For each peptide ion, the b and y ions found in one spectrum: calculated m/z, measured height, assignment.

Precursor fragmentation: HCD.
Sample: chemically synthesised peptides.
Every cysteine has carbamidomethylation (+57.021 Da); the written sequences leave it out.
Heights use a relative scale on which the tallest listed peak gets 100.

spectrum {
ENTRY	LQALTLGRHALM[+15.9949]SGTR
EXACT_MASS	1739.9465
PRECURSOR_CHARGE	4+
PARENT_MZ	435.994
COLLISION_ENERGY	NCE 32
peak_mz,Rel. Int.,assignment
175.12,21.00,y1
242.15,24.00,b2
276.17,2.00,y2
284.13,2.00,y5^2
313.19,9.00,b3
333.19,8.00,y3
340.67,2.00,y6^2
405.55,6.00,y11^3
420.22,34.01,y4
439.23,17.00,y12^3
444.72,2.00,y8^2
476.93,9.00,y13^3
489.27,2.00,b14^3
495.80,3.00,b9^2
500.61,12.00,y14^3
527.32,1.00,b5
531.31,7.00,b10^2
543.29,4.00,y15^3
551.28,54.00,y10^2
567.26,18.99,y5
607.82,49.00,y11^2
658.35,100.00,y12^2
680.34,6.00,y6
714.89,25.00,y13^2
750.41,6.00,y14^2
751.38,5.00,y7
888.44,2.00,y8
}

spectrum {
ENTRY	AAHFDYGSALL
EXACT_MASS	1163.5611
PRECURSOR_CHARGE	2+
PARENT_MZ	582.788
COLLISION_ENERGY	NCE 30
peak_mz,Rel. Int.,assignment
132.10,42.99,y1
245.19,43.99,y2
280.14,15.00,b3
316.22,1.00,y3
381.66,2.00,b7^2
425.18,8.00,b8^2
427.21,11.00,b4
460.70,6.00,b9^2
542.24,14.00,b5
705.30,17.00,b6
762.32,16.00,b7
849.35,37.99,b8
920.39,100.00,b9
1033.47,18.01,b10
}

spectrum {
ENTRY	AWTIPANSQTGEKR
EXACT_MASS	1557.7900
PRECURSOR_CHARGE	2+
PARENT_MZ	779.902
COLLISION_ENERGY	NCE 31
peak_mz,Rel. Int.,assignment
175.12,3.00,y1
258.12,18.99,b2
303.21,4.00,y2
359.17,36.01,b3
472.26,2.00,b4
489.28,1.00,y4
544.28,38.99,y10^2
590.33,2.00,y5
600.82,7.00,y11^2
651.34,3.00,y12^2
718.38,1.00,y6
805.42,3.00,y7
919.46,4.00,y8
990.50,4.00,y9
1070.53,5.00,b10
1087.55,100.00,y10
1200.63,4.00,y11
1301.68,6.00,y12
}

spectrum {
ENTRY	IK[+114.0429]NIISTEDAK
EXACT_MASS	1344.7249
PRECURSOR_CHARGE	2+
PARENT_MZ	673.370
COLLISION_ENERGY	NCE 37
peak_mz,Rel. Int.,assignment
147.11,30.00,y1
218.15,50.00,y2
333.18,30.00,y3
356.23,18.01,b2
462.22,16.00,y4
470.27,37.99,b3
563.27,30.00,y5
583.36,13.00,b4
616.83,4.00,y10^2
650.30,100.00,y6
696.44,3.00,b5
763.38,79.98,y7
876.47,35.01,y8
990.51,75.00,y9
1232.65,10.00,y10
}

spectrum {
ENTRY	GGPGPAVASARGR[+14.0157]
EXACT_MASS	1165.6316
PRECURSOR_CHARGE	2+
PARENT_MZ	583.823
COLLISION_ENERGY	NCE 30
peak_mz,Rel. Int.,assignment
189.13,3.00,y1
212.10,7.00,b3
269.12,18.01,b4
365.72,3.00,y7^2
437.21,12.00,b6
449.76,46.00,y9^2
473.29,3.00,y4
478.28,3.00,y10^2
526.80,100.00,y11^2
536.28,11.00,b7
555.31,18.99,y12^2
560.33,8.00,y5
631.36,18.99,y6
730.43,5.00,y7
898.52,15.00,y9
955.54,13.00,y10
}

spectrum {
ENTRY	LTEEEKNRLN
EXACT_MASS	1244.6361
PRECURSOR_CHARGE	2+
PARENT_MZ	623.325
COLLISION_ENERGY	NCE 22
peak_mz,Rel. Int.,assignment
133.06,3.75,y1
215.14,10.00,b2
246.14,3.75,y2
344.18,3.75,b3
402.25,5.00,y3
451.74,8.75,y7^2
473.22,11.25,b4
500.76,25.00,b8^2
516.26,50.00,y8^2
557.30,100.00,b9^2
566.78,42.50,y9^2
602.27,15.00,b5
644.38,20.00,y5
730.36,6.25,b6
773.43,13.75,y6
902.47,12.50,y7
1031.51,10.00,y8
}

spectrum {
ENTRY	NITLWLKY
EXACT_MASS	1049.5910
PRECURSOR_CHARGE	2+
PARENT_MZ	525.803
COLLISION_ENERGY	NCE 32
peak_mz,Rel. Int.,assignment
182.08,28.00,y1
228.13,50.00,b2
310.18,73.00,y2
329.18,13.00,b3
423.26,32.01,y3
609.34,40.99,y4
628.35,5.00,b5
722.42,21.00,y5
823.47,100.00,y6
936.56,4.00,y7
}

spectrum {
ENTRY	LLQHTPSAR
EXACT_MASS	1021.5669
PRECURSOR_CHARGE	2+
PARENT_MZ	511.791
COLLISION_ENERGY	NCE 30
peak_mz,Rel. Int.,assignment
175.12,9.00,y1
227.18,25.00,b2
333.19,3.00,y3
334.68,34.01,y6^2
355.23,14.00,b3
398.71,23.00,y7^2
430.24,72.02,y4
455.25,35.01,y8^2
492.29,11.00,b4
531.29,68.99,y5
593.34,14.00,b5
668.35,100.00,y6
796.41,52.00,y7
909.49,3.00,y8
}

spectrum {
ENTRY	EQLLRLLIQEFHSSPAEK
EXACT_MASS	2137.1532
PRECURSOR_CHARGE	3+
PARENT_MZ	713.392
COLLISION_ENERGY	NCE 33
peak_mz,Rel. Int.,assignment
147.11,77.00,y1
258.11,46.00,b2
276.16,28.00,y2
320.69,2.00,b5^2
347.19,10.00,y3
371.19,17.00,b3
377.23,11.00,b6^2
378.19,58.01,y7^2
433.78,11.00,b7^2
444.25,62.99,y4
451.72,30.00,y8^2
516.24,7.00,y9^2
531.28,33.01,y5
554.35,9.00,b9^2
580.27,7.00,y10^2
618.31,100.00,y6
618.87,14.00,b10^2
636.81,10.00,y11^2
640.38,13.00,b5
693.36,2.00,y12^2
749.90,2.00,y13^2
753.46,31.01,b6
755.37,77.98,y7
760.93,29.00,b12^2
804.45,31.01,b13^2
827.95,7.00,y14^2
847.96,27.00,b14^2
866.55,66.99,b7
884.49,12.00,y15^2
896.49,7.00,b15^2
902.44,36.01,y8
932.01,37.99,b16^2
941.03,33.01,y16^2
979.63,70.02,b8
996.53,35.01,b17^2
1005.06,3.00,y17^2
1031.48,31.01,y9
1107.69,23.00,b9
1159.54,18.01,y10
1236.73,48.00,b10
1272.62,4.00,y11
1383.80,37.99,b11
}